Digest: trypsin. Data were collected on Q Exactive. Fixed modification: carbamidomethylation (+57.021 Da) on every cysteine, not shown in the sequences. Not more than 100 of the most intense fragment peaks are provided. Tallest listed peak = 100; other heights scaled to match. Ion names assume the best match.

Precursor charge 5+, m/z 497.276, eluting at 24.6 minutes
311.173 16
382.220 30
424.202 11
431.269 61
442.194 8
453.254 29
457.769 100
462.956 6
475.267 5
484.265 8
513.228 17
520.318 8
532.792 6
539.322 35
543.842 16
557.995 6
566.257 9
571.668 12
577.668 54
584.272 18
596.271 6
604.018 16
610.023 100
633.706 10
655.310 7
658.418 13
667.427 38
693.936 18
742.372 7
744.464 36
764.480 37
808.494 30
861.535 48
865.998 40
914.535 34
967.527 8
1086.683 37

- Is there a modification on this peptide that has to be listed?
  No modifications to list.

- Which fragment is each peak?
  667.427 y6
764.480 y7 +P
861.535 y8 +P
431.269 y8²⁺
1086.683 y10 +PK
543.842 y10²⁺
658.418 y12²⁺ +TK
693.936 y13²⁺ +A
462.956 y13³⁺
744.464 y14²⁺ +T
520.318 y15³⁺ +A
808.494 y16²⁺ +G
539.322 y16³⁺
865.998 y17²⁺ +D
577.668 y17³⁺
914.535 y18²⁺ +P
610.023 y18³⁺
633.706 y19³⁺ +A
442.194 b5
513.228 b6 +A
584.272 b7 +A
655.310 b8 +A
566.257 b7-H2O
311.173 internal PAAA

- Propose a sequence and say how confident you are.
  1) DSPAAAAAPDGATATKPKPPPIGPKR [secure, 99%]

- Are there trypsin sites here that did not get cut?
  The chain stayed uncut after K25, which makes 1.

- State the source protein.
  Photosystem I reaction center subunit IV A, chloroplastic (PSAE1, Q9S831), residues 58 to 83 (shared; other genes: 2).